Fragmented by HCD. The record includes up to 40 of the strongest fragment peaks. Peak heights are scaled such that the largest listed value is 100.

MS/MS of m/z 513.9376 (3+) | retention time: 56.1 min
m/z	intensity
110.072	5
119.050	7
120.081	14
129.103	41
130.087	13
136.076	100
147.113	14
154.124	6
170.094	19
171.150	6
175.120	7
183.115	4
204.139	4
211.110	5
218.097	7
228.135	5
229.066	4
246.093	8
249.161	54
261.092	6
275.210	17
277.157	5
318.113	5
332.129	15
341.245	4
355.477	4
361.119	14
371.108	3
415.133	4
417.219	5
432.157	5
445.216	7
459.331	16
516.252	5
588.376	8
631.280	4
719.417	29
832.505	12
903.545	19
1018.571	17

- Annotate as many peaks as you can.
  129.103 -> y1-H2O | 130.087 -> y1-NH3 | 136.076 -> immonium Y | 147.113 -> y1 | 218.097 -> internal NM-CO | 228.135 -> internal LN | 246.093 -> internal NM | 249.161 -> a2 | 261.092 -> internal ME | 275.210 -> y2 | 277.157 -> b2 | 318.113 -> internal MDA | 332.129 -> internal MEA | 361.119 -> internal NMD | 432.157 -> internal NMDA | 445.216 -> internal AIME | 459.331 -> y4 | 588.376 -> y5 | 719.417 -> y6 | 832.505 -> y7 | 903.545 -> y8 | 1018.571 -> y9

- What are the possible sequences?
  YLNMDAIMEAIKK (confident)

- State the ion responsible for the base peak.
  mz=136.076; ion=immonium Y; description=the immonium ion of tyrosine